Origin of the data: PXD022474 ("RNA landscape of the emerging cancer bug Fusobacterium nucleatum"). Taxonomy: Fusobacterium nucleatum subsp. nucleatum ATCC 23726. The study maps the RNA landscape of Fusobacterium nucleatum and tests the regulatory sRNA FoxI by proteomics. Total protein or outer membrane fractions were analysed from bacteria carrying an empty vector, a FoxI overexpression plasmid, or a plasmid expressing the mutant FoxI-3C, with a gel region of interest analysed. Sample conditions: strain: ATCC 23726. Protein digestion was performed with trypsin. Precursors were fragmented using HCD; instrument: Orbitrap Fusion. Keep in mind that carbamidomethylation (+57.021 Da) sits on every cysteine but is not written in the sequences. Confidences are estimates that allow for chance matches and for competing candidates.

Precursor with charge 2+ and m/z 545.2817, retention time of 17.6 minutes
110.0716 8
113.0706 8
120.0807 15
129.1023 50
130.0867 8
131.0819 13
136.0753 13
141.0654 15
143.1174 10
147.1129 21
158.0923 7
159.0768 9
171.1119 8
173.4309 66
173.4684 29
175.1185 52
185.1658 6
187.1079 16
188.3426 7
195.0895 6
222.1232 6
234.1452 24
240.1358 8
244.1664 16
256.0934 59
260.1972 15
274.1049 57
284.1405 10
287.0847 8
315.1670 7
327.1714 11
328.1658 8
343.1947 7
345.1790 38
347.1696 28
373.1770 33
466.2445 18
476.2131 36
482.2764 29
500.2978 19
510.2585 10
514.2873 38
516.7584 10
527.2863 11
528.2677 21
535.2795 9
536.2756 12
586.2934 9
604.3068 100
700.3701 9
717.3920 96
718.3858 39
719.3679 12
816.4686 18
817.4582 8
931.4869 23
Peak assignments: y1 +R 175.1185 | y3 +GD 347.1696 | y4 +E 476.2131 | y5 +K 604.3068 | y6 +I 717.3920 | y7 +V 816.4686 | y8 +D 931.4869 | y8²⁺ 466.2445 | b2 +GT 159.0768 | b3 +D 274.1049 | b4 +V 373.1770 | y1-NH3 158.0923 | y5-H2O 586.2934 | y6-NH3 700.3701 | b2-H2O 141.0654 | b3-H2O 256.0934 | a2 131.0819 | a4 345.1790 | precursor-H2O²⁺ 536.2756 | KEG internal 315.1670
Rank 1: GTDVIKEGDR
Confidence: near certain
PTMs: none
Chemical formula: C44H76N14O18
Calculated mass: 1088.5462 Da
Error: +2.4 ppm
Protein match: Trk system potassium uptake protein TrkA (trkA, D5RB08)
Residues: 424-433
Observed mass: 1088.549 Da
Order not fixed by the main ion series: G1-T2, G8-D9